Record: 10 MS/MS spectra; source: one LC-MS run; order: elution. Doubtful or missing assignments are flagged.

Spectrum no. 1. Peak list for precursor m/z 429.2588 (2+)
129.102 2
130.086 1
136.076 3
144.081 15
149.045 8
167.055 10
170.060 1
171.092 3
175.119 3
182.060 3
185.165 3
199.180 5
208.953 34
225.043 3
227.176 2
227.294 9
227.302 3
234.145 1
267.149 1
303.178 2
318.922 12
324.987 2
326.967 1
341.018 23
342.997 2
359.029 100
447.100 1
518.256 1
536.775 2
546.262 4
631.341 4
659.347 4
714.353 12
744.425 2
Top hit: LLIQQN[Deamidated]K
Reliability: 30%
Other contenders: LLIQ[Deamidated]QNK 20%; LLIQQ[Deamidated]NK 15%; another sequence or form 35%
Assigned peaks for the first candidate:
- 129.102: y1-H2O
- 130.086: y1-NH3
- 199.180: a2
- 227.176: b2
- 518.256: y4
- 631.341: y5
- 744.425: y6

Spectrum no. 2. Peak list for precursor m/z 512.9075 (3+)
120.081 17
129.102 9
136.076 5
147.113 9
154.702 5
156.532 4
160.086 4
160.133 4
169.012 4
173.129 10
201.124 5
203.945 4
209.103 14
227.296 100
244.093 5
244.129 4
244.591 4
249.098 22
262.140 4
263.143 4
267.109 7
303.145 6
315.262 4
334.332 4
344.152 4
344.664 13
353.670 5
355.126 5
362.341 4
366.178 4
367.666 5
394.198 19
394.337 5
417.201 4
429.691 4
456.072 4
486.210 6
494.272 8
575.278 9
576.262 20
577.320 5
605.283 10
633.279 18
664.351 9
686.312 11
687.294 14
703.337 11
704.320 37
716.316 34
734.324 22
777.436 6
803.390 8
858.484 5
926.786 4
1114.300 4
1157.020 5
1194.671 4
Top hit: AHYGGFTVQNEAN[Deamidated]K
Reliability: 90%
Other contenders: AHYGGFTVQN[Deamidated]EANK 5%
Assigned peaks for the first candidate:
- 120.081: Imm-F
- 129.102: y1-H2O
- 136.076: Imm-Y
- 147.113: y1
- 209.103: b2
- 244.129: y2-H2O
- 262.140: y2
- 344.152: y6-NH3²⁺
- 367.666: b7²⁺
- 417.201: b8²⁺
- 486.210: b5
- 576.262: y5
- 605.283: a6
- 633.279: b6
- 686.312: y6-H2O
- 687.294: y6-NH3
- 704.320: y6
- 716.316: b7-H2O
- 734.324: b7
- 803.390: y7

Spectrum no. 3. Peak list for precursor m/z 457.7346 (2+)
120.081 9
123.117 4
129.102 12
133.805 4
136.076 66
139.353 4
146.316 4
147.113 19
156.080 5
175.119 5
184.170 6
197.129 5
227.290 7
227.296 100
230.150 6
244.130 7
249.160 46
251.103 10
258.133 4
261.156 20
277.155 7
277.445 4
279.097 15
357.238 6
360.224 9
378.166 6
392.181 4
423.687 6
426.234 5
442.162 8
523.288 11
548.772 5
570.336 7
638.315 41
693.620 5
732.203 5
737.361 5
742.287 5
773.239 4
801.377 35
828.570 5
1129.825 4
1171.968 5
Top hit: LYDYVNK
Reliability: 99%
Other contenders: none
Assigned peaks:
- 129.102: y1-H2O
- 136.076: Imm-Y
- 147.113: y1
- 244.130: y2-NH3
- 249.160: a2
- 251.103: YD-CO internal
- 261.156: y2
- 277.155: b2
- 279.097: YD internal
- 360.224: y3
- 378.166: DYV internal
- 392.181: b3
- 442.162: YDY internal
- 523.288: y4
- 638.315: y5
- 801.377: y6

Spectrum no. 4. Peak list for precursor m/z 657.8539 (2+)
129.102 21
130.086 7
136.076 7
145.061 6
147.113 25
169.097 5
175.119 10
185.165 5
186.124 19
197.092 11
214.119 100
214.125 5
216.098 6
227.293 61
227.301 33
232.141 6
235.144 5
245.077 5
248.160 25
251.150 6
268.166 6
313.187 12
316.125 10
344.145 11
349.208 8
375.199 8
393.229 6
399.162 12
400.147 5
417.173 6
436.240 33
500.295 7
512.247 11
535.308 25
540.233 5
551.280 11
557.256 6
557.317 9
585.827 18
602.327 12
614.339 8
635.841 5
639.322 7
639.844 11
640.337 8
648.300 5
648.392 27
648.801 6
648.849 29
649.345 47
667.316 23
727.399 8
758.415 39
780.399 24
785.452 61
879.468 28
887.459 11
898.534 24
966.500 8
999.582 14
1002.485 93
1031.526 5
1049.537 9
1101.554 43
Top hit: SGGNTLHLVSTTK
Reliability: 99%
Other contenders: none
Assigned peaks:
- 129.102: y1-H2O
- 130.086: y1-NH3
- 145.061: b2
- 147.113: y1
- 216.098: NT internal
- 248.160: y2
- 251.150: LH internal
- 316.125: b4
- 349.208: y3
- 393.229: y7²⁺
- 399.162: b5-H2O
- 400.147: b5-NH3
- 417.173: b5
- 436.240: y4
- 500.295: y9²⁺
- 512.247: b6-H2O
- 535.308: y5
- 557.317: y10²⁺
- 585.827: y11²⁺
- 614.339: y12²⁺
- 639.322: a7
- 648.392: y6
- 648.849: prec-H2O²⁺
- 649.345: prec-NH3²⁺
- 667.316: b7
- 780.399: b8
- 785.452: y7
- 879.468: b9
- 898.534: y8
- 966.500: b10
- 999.582: y9
- 1049.537: b11-H2O

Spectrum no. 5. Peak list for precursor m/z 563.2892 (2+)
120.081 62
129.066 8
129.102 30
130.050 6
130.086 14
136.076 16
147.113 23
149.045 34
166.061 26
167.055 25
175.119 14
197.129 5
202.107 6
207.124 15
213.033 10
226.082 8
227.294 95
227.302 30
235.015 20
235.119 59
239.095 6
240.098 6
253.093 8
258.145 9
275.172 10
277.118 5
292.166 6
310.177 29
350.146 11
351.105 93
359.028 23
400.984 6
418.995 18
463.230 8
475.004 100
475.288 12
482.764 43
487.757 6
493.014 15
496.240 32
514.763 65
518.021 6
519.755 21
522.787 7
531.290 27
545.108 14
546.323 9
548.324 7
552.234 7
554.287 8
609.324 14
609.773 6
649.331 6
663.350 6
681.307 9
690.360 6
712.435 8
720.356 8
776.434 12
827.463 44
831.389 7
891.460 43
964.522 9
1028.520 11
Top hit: PHDLDM[Oxidation]LLR
Reliability: 99%
Other contenders: none
Assigned peaks:
- 175.119: y1
- 207.124: a2
- 235.119: b2
- 350.146: b3
- 463.230: b4
- 482.764: y8-CH4SO²⁺
- 514.763: y8²⁺
- 531.290: prec-CH4SO²⁺
- 548.324: y4
- 554.287: prec-H2O²⁺
- 663.350: y5
- 712.435: y6-CH4SO
- 776.434: y6
- 827.463: y7-CH4SO
- 891.460: y7
- 964.522: y8-CH4SO
- 1028.520: y8

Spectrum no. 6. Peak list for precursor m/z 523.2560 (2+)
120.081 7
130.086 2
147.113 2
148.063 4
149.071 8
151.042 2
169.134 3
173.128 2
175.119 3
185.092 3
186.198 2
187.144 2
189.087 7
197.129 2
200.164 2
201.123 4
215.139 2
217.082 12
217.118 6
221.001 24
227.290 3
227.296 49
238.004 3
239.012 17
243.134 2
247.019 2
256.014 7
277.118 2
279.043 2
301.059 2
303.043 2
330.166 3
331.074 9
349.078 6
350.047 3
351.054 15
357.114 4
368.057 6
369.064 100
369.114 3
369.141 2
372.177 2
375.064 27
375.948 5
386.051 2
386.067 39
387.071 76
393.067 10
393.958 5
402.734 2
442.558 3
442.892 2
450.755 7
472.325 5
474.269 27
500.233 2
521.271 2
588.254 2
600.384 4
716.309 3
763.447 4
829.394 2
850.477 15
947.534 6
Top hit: SELEEQLTP
Reliability: 55%
Other contenders: another sequence or form 45%
Assigned peaks:
- 189.087: a2
- 217.082: b2
- 217.118: y2
- 330.166: b3
- 588.254: b5
- 716.309: b6
- 829.394: b7

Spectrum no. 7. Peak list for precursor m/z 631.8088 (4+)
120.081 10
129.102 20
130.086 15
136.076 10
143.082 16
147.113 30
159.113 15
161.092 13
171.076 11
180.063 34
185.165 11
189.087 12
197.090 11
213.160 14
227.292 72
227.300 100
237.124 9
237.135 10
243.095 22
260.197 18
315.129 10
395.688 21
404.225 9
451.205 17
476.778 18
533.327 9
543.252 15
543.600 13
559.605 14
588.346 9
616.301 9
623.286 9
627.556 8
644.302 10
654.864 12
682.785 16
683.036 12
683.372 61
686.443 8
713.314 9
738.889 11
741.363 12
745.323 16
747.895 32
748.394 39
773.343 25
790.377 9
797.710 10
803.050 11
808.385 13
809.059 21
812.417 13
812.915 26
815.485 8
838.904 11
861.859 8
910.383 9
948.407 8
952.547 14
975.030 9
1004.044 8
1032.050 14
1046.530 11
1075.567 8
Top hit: VGDRN[Deamidated]TEQEEGGEAVHEVEVVIK
Reliability: 95%
Other contenders: none
Assigned peaks:
- 129.102: a2
- 130.086: y1-NH3
- 147.113: y1
- 260.197: y2
- 315.129: GGEA internal
- 451.205: b8²⁺
- 476.778: y8²⁺
- 543.252: b5
- 616.301: a6
- 627.556: prec-NH3⁴⁺
- 644.302: b6
- 654.864: y12²⁺
- 683.372: y13²⁺
- 686.443: y6
- 738.889: y14-H2O²⁺
- 747.895: y14²⁺
- 748.394: y14²⁺ M+1
- 773.343: b7
- 809.059: y22³⁺
- 812.417: y15²⁺
- 815.485: y7
- 952.547: y8

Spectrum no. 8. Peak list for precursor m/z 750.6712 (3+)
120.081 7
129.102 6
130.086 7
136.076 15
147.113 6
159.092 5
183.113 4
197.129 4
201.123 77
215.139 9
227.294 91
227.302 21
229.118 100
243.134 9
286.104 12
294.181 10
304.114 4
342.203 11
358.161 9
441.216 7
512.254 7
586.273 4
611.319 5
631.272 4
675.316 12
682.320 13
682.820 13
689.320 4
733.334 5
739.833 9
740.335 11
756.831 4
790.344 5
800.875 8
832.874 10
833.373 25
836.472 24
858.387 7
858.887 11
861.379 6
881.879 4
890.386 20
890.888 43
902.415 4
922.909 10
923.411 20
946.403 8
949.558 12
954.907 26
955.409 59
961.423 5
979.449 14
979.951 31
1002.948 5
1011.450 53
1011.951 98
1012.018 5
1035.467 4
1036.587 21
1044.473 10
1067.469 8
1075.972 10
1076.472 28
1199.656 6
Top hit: VELEDWN[Deamidated]GRTSTADYAM[Oxidation]FK
Reliability: 90%
Other contenders: none
Assigned peaks:
- 120.081: Imm-F
- 129.102: y1-H2O
- 130.086: y1-NH3
- 136.076: Imm-Y
- 147.113: y1
- 159.092: Imm-W
- 201.123: a2
- 215.139: EL-CO internal
- 229.118: b2
- 243.134: EL internal
- 294.181: y2
- 342.203: b3
- 358.161: LED internal
- 441.216: y3
- 512.254: y4
- 586.273: b5
- 611.319: y5-CH4SO
- 675.316: y5
- 682.320: y12²⁺
- 682.820: y12²⁺ M+1
- 739.833: y13²⁺
- 740.335: y13²⁺ M+1
- 790.344: y6
- 800.875: y14-CH4SO²⁺
- 832.874: y14²⁺
- 858.387: y15-CH4SO²⁺
- 858.887: y15-CH4SO²⁺ M+1
- 861.379: y7
- 881.879: y15-NH3²⁺
- 890.386: y15²⁺
- 922.909: y16-CH4SO²⁺
- 923.411: y16-CH4SO²⁺ M+1
- 946.403: y16-NH3²⁺
- 954.907: y16²⁺
- 979.449: y17-CH4SO²⁺
- 979.951: y17-CH4SO²⁺ M+1
- 1011.450: y17²⁺
- 1011.951: y17²⁺ M+1
- 1075.972: y18²⁺

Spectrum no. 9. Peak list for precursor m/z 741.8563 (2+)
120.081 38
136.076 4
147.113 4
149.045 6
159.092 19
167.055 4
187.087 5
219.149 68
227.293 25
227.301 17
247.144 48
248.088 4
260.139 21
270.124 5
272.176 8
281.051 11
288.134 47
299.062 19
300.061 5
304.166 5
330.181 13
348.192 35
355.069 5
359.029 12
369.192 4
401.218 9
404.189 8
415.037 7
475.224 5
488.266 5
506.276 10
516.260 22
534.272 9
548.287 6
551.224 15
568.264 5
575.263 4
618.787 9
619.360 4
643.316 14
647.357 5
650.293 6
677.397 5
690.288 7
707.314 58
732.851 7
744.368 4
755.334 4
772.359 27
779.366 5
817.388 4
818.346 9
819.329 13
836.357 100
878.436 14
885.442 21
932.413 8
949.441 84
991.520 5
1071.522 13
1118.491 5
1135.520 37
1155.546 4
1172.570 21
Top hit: FVTWIEGVM[Oxidation]RN[Deamidated]N
Reliability: 95%
Other contenders: none
Assigned peaks:
- 120.081: Imm-F
- 159.092: Imm-W
- 219.149: a2
- 247.144: b2
- 248.088: y2
- 260.139: TW-CO internal
- 270.124: TW-H2O internal
- 288.134: TW internal
- 330.181: b3-H2O
- 348.192: b3
- 401.218: TWI internal
- 404.189: y3
- 475.224: y8²⁺
- 506.276: a4
- 516.260: b4-H2O
- 534.272: b4
- 551.224: y4
- 568.264: y9²⁺
- 618.787: y10²⁺
- 619.360: a5
- 643.316: y6-CH4SO
- 647.357: b5
- 650.293: y5
- 690.288: y6-NH3
- 707.314: y6
- 732.851: prec-H2O²⁺
- 772.359: y7-CH4SO
- 818.346: y7-H2O
- 819.329: y7-NH3
- 836.357: y7
- 885.442: y8-CH4SO
- 932.413: y8-NH3
- 949.441: y8
- 1071.522: y9-CH4SO
- 1118.491: y9-NH3
- 1135.520: y9
- 1172.570: y10-CH4SO

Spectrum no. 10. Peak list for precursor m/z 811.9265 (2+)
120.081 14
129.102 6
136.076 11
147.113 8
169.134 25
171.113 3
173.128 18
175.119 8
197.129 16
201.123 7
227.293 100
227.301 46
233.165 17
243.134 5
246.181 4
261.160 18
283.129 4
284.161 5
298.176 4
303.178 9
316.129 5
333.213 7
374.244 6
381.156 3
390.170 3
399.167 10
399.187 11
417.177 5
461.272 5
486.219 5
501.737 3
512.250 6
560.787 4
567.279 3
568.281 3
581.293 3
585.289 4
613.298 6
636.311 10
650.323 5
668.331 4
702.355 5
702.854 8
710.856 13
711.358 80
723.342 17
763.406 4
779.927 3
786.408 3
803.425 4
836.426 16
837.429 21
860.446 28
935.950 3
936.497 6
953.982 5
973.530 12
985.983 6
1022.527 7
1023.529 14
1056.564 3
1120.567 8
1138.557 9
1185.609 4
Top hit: LFLEM[Oxidation]IGN[Deamidated]QVQSVK
Reliability: 55%
Other contenders: LFLEM[Oxidation]IGNQ[Deamidated]VQSVK 40%
Assigned peaks for the first candidate:
- 120.081: Imm-F
- 129.102: y1-H2O
- 147.113: y1
- 233.165: a2
- 246.181: y2
- 261.160: b2
- 333.213: y3
- 374.244: b3
- 390.170: LEM[Oxidation] internal
- 461.272: y4
- 560.787: y10²⁺
- 650.323: b5
- 763.406: b6
- 779.927: prec-CH4SO²⁺
- 803.425: y7
- 860.446: y8
- 973.530: y9
- 1056.564: y10-CH4SO
- 1120.567: y10
- 1185.609: y11-CH4SO

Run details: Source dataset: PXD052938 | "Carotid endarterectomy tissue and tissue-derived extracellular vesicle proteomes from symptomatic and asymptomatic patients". The sample originates from Homo sapiens. Enzyme: trypsin. Note that the data were acquired on Orbitrap Exploris 480 with HCD fragmentation.